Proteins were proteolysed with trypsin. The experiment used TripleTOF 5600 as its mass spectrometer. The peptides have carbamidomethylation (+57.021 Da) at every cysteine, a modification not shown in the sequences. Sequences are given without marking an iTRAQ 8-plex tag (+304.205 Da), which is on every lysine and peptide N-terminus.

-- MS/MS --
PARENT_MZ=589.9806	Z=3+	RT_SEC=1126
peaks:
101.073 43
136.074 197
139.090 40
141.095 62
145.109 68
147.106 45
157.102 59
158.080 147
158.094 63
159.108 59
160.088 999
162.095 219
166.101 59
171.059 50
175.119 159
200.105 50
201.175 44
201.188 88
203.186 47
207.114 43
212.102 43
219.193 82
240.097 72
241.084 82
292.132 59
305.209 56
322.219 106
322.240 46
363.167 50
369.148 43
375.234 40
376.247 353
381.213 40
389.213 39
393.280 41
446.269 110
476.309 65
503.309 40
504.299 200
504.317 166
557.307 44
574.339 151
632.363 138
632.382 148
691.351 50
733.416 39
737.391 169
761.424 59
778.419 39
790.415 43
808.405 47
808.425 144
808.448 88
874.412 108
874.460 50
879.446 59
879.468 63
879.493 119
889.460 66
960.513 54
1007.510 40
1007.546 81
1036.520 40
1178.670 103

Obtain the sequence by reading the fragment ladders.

The precursor at m/z 589.9806 with charge 3+ has a neutral mass of 1766.920 Da.

y ladder as read from the C-terminus, with water plus a proton (19.018) as the base:
y1 175.119: +156.101 = R
y3 375.234: +200.115 = maybe L/I + S, or T + V; order not shown
y4 446.269: +71.035 = A
y5 574.339: +128.070 = Q
y6 737.391: +163.052 = Y
y7 808.425: +71.034 = A
y8 879.468: +71.043 = A
y9 1007.510: +128.042 = Q
MH+ - last y ion: 760.42 = an unread stretch

b series | from N-terminus | start H+ (1.007):
b1 376.247: +375.240 = A with the terminal +304.21
b2 504.317: +128.070 = Q
b3 632.363: +128.046 = Q
b4 761.424: +129.061 = E
b6 960.513: +199.089 = maybe A + Q; order not shown

Result: AQQEQAAYQA[200.115]R, incomplete where a mass is shown.

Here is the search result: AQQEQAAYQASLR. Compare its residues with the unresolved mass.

200.115: SL, 200.116 by calculation
The peptide's calculated mass is 1766.922 Da.

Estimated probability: 99%
Marked peaks:
| m/z | ion |
|---|---|
| 136.074 | immonium Y |
| 158.094 | y1-NH3 |
| 175.119 | y1 |
| 305.209 | tag ion |
| 363.167 | int(AYQ) |
| 375.234 | y3 |
| 376.247 | b1 |
| 446.269 | y4 |
| 476.309 | a2 |
| 504.317 | b2 |
| 557.307 | y5-NH3 |
| 574.339 | y5 |
| 632.363 | b3 |
| 733.416 | a4 |
| 737.391 | y6 |
| 761.424 | b4 |
| 790.415 | y7-H2O |
| 808.425 | y7 |
| 879.468 | y8 |
| 889.460 | b5 |
| 960.513 | b6 |
| 1007.510 | y9 |